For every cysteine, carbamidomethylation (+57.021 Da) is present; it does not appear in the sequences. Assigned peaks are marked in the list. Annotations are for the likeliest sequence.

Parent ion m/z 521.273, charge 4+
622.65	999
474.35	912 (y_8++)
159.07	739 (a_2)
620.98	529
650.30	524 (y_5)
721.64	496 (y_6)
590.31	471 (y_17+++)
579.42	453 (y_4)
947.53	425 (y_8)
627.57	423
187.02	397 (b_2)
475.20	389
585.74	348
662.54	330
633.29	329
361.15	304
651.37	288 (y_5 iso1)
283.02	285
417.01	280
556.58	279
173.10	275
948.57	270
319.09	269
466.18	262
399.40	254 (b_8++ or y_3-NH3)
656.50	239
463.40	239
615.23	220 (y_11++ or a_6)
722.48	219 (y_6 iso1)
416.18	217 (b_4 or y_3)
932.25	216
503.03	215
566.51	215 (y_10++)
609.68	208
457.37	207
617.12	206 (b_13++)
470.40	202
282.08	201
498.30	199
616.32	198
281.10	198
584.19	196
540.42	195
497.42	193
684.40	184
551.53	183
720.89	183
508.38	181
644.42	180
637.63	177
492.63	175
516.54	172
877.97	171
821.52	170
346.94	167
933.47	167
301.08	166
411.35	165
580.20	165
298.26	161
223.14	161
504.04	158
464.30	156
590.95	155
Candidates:
1) DAQTARPGGPPSPEAAYLRK: near certain, 99%
Calculated monoisotopic mass: 2081.0654 Da
Intensity explained: 34%
Bond coverage: 8 of 19
Protein's organism: Methylorubrum extorquens
Measured neutral mass: 2081.063 Da
Order not shown by the fragments: D1-A2, T4-P10, P11-S12, Y17-K20

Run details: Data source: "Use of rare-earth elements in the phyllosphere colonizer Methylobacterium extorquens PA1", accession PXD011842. The sample comes from Methylorubrum extorquens PA1. Sample conditions: strain: PA1; material: bacterial cells. The protease here was trypsin. Instrument: Orbitrap Fusion; fragmentation: HCD. Fragment m/z values are accurate only to about 0.5.